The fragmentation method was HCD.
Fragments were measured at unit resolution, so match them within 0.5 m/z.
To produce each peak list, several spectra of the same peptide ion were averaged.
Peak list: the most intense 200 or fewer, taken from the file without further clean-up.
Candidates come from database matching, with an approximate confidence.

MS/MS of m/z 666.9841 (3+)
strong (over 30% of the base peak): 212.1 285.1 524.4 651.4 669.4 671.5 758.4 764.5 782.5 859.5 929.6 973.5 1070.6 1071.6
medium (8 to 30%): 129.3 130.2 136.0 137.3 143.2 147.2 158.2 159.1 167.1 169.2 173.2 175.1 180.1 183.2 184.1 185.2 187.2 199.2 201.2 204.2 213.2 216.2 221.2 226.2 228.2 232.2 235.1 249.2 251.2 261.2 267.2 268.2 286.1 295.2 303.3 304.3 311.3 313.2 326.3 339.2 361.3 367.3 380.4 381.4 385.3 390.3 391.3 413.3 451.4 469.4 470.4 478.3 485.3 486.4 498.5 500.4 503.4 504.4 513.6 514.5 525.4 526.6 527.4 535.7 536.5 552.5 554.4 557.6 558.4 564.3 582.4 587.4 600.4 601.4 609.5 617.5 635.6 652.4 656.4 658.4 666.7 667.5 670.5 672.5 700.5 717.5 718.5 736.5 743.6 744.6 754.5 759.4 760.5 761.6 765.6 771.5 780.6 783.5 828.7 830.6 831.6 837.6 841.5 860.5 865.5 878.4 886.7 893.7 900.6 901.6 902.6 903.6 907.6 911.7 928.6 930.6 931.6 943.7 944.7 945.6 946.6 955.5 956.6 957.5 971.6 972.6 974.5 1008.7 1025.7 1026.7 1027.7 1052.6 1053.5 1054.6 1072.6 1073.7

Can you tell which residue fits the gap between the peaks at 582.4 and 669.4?
They sit 87.0 apart, and that matches serine (S) (residue mass 87.0).

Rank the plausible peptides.
M[+15.9949]HPSISIFPNTSFYEGR
Match probability: 99%

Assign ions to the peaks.
- 1070.6: y9
- 671.5: y5
- 758.4: y6
- 764.5: b7-H2O
- 973.5: y8
- 859.5: y7
- 929.6: b8
- 1071.6: y9 13C
- 782.5: b7
- 285.1: b2
- 651.4: b6-H2O
- 524.4: y4
- 669.4: b6
- 759.4: y6 13C
- 974.5: y8 13C
- 930.6: b8 13C
- 672.5: y5 13C
- 232.2: y2
- 765.6: b7-H2O 13C
- 582.4: b5
- 860.5: y7 13C
- 1026.7: b9
- 652.4: b6-H2O 13C
- 564.3: b5-H2O
- 361.3: y3
- 670.5: b6 13C
- 525.4: y4 13C
- 267.2: b2-H2O
- 609.5: y10^2
- 783.5: b7 13C
- 1027.7: b9 13C

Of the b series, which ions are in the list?
b2, b5, b6, b7, b8 and b9.

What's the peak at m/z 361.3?
The ion y3 accounts for m/z 361.3: the last 3 residues (EGR), charge 1+.

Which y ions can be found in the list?
y2, y3, y4, y5, y6, y7, y8, y9 and y10.